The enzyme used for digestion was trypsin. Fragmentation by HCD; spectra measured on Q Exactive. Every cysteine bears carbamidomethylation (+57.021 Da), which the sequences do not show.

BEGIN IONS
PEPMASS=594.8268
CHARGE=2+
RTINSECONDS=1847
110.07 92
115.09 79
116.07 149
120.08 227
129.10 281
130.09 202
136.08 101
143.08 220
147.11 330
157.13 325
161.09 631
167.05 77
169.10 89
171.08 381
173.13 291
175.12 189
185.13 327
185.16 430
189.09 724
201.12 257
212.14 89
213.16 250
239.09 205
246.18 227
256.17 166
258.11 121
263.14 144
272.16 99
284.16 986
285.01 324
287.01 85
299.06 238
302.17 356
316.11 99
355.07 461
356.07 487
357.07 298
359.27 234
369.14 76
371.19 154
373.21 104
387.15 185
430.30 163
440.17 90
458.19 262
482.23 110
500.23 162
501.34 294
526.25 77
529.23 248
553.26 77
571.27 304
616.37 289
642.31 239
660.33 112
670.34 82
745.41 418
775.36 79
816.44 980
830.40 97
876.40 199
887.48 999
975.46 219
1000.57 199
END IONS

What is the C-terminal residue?
K = lysine.

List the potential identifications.
  TSLAAEDAALVK (0.99)

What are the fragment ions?
115.09 int AA-CO
129.10 y1-H2O
130.09 y1-NH3
143.08 int AA
147.11 y1
157.13 int LA-CO
161.09 a2
171.08 b2-H2O
173.13 int SL-CO
185.13 int LA
185.16 int LV-CO
189.09 b2
201.12 int SL
213.16 int LV
246.18 y2
256.17 int LAA
258.11 int DAA
272.16 int SLA
284.16 b3-H2O
302.17 b3
316.11 int AED
359.27 y3
371.19 int DAAL
373.21 b4
387.15 int AAED
430.30 y4
501.34 y5
616.37 y6
745.41 y7
816.44 y8
887.48 y9
1000.57 y10

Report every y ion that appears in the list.
y1, y2, y3, y4, y5, y6, y7, y8, y9 and y10.

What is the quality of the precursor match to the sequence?
Since the calculated m/z is 594.8272, the error works out to -0.6 ppm.

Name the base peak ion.
For m/z 887.48, the assignment is y9: the last 9 residues (AAEDAALVK), charge 1+.